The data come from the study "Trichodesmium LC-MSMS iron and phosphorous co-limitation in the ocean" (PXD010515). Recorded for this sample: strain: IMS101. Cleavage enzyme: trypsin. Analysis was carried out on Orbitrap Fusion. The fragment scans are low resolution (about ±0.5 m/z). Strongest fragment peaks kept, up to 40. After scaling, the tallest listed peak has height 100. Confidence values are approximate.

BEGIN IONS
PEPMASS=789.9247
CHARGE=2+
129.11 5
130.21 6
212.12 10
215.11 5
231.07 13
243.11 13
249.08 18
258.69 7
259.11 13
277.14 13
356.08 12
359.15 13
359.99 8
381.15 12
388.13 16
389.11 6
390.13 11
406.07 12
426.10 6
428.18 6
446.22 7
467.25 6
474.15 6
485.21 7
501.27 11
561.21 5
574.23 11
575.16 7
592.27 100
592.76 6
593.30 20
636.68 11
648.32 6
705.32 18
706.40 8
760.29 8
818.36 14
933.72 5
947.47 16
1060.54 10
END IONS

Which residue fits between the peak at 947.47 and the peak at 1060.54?
gap=113.07; residue=leucine or isoleucine (L/I); residue mass=113.08

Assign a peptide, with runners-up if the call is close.
EFELLEIIPNFSK (confidence 0.99)

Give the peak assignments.
129.11 (y1-H2O); 249.08 (a2); 259.11 (b2-H2O); 277.14 (b2); 381.15 (y3); 388.13 (b3-H2O); 406.07 (b3); 474.15 (y8++); 501.27 (b4-H2O); 574.23 (y5-H2O); 592.27 (y5); 705.32 (y6); 706.40 (y6 13C); 818.36 (y7); 947.47 (y8); 1060.54 (y9)

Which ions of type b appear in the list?
b2 and b3.

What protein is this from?
Uncharacterized protein (Tery_1180, Q116N6), residues 295 to 307.

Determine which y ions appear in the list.
y3, y5, y6, y7, y8 and y9.

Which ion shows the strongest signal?
m/z 592.27: y5, the last 5 residues (PNFSK), charge 1+.